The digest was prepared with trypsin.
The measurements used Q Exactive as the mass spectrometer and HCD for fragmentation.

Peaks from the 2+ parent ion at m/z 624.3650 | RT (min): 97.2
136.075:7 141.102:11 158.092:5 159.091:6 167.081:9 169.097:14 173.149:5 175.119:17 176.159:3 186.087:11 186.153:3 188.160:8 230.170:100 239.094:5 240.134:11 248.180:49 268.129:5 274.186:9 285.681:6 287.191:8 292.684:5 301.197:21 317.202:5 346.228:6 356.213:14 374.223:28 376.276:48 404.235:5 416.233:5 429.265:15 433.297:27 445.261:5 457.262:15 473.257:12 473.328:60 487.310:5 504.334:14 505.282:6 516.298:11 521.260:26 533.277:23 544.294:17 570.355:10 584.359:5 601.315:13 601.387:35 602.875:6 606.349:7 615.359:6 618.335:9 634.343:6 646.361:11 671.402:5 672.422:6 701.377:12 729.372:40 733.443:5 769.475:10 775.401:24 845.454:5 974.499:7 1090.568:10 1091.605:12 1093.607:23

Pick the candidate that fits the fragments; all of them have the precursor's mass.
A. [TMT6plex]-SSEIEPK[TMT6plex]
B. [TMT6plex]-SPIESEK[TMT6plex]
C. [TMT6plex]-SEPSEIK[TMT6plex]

A
Matches among the b and y ions: 7 for A, 2 for B and 2 for C.

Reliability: very strong
Assignments: {"tag ion": 230.170, "b_1+": 317.202, "y_1+": 376.276, "b_2+": 404.235, "y_6-H2O++": 457.262, "y_2+": 473.328, "a_3+": 505.282, "b_3+": 533.277, "y_3-H2O+": 584.359, "parent-H2O++": 615.359, "b_4+": 646.361, "b_5+": 775.401}